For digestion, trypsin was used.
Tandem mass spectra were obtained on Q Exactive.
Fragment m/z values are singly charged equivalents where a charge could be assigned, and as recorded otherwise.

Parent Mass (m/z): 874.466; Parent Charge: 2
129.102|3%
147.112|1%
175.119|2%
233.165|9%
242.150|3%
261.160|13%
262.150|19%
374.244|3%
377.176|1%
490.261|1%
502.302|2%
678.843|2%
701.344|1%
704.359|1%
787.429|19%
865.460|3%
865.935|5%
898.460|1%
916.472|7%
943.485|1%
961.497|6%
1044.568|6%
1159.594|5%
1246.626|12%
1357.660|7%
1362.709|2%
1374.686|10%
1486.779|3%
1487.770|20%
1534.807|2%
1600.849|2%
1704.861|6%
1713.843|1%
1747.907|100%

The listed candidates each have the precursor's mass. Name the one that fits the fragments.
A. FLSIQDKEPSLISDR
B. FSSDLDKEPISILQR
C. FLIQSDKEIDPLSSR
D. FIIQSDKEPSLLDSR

The answer is D.

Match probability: 99%
Explained peaks: 1487.770 [y13]; 787.429 [y7]; 262.150 [y2]; 261.160 [b2]; 1246.626 [y11]; 1374.686 [y12]; 233.165 [a2]; 916.472 [y8]; 1357.660 [y12-NH3]; 1044.568 [y9]; 961.497 [b8]; 1159.594 [y10]; 1486.779 [b13]; 242.150 [internal IQ]; 374.244 [b3]; 865.460 [precursor-H2O++]; 175.119 [y1]; 1600.849 [y14]; 678.843 [y12-H2O++]; 502.302 [b4]; 943.485 [b8-H2O]; 704.359 [b6]; 377.176 [y3]; 490.261 [y4]; 898.460 [y8-H2O]